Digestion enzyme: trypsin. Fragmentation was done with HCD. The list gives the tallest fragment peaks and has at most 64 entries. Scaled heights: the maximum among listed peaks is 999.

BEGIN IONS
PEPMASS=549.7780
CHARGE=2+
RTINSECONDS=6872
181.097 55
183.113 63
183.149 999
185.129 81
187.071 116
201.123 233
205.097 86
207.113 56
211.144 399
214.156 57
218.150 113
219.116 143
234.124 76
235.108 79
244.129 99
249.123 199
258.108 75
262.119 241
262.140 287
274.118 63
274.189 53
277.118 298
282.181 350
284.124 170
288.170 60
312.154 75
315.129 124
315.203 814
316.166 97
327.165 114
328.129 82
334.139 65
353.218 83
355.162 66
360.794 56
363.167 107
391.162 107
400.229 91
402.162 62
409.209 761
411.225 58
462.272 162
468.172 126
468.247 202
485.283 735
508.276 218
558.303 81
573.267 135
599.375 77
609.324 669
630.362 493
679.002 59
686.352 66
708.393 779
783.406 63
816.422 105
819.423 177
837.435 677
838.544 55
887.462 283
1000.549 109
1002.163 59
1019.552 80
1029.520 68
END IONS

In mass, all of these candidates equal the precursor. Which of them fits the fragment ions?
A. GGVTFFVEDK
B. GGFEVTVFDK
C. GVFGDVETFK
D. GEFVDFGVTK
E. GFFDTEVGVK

Candidate B.

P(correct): 0.99
Fragment assignments: a3 = 234.12, y2-18 = 244.13, b3 = 262.12, y2 = 262.14, GFE internal = 334.14, a4 = 363.17, b4 = 391.16, y3 = 409.21, y4 = 508.28, b6-18 = 573.27, y5 = 609.32, y6 = 708.39, y7-18 = 819.42, y7 = 837.44